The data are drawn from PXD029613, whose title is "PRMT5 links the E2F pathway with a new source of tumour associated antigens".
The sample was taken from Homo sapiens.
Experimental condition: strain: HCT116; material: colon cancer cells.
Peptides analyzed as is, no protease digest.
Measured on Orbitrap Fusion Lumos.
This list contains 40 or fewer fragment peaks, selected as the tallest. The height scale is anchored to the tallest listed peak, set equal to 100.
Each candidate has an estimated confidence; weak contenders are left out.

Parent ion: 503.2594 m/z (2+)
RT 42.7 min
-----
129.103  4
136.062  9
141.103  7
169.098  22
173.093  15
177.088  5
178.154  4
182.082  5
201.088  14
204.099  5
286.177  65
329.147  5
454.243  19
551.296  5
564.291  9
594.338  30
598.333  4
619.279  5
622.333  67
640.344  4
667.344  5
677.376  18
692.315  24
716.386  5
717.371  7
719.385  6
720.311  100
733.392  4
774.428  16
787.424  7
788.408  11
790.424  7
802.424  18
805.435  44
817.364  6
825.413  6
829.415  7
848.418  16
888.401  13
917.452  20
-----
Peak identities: y7 (805.435); y8-NH3 (917.452); y6 (677.376); b7 (802.424); a7 (774.428); a2 (173.093); b2 (201.088); y7-NH3 (788.408); y5 (564.291); y2 (204.099); b3 (329.147); b5 (598.333)
Top candidate: AEQLRGFNA, 99%
Formula: C43H68N14O14; Precursor error: +0.3 ppm; Intensity explained: 28%; Bonds covered: 5 of 8; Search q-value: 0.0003; Protein match: Laminin subunit beta-3 (LAMB3, Q13751); Species: Homo sapiens; Observed mass: 1004.504 Da